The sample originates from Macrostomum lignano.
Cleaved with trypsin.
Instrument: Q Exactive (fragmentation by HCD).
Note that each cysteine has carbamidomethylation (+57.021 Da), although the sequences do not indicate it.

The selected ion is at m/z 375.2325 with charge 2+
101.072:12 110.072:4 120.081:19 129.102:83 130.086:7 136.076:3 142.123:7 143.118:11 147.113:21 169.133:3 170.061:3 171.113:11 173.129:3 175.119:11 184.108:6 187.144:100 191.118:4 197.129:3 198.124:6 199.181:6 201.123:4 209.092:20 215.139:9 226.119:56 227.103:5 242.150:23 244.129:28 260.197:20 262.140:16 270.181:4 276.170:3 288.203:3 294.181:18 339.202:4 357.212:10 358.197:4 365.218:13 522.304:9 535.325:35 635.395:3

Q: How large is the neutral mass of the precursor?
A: 748.450 Da, the result of (m/z minus 1.00728) times 2.

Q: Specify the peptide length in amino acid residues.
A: 7 residues long.

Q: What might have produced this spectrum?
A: TIGIAFK (fairly confident, 95%)

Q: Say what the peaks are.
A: 187.144 [a2+] | 129.102 [y1-H2O+] | 535.325 [y5+] | 242.150 [GIA internal] | 147.113 [y1+] | 120.081 [immonium F] | 294.181 [y2+] | 365.218 [y3+] | 215.139 [b2+] | 130.086 [y1-NH3+] | 197.129 [b2-H2O+] | 276.170 [y2-H2O+]

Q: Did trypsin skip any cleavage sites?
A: No, none.

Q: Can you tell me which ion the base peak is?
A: m/z 187.144 is assigned as a2+, that is, the first 2 residues (TI), charge 1+, minus CO.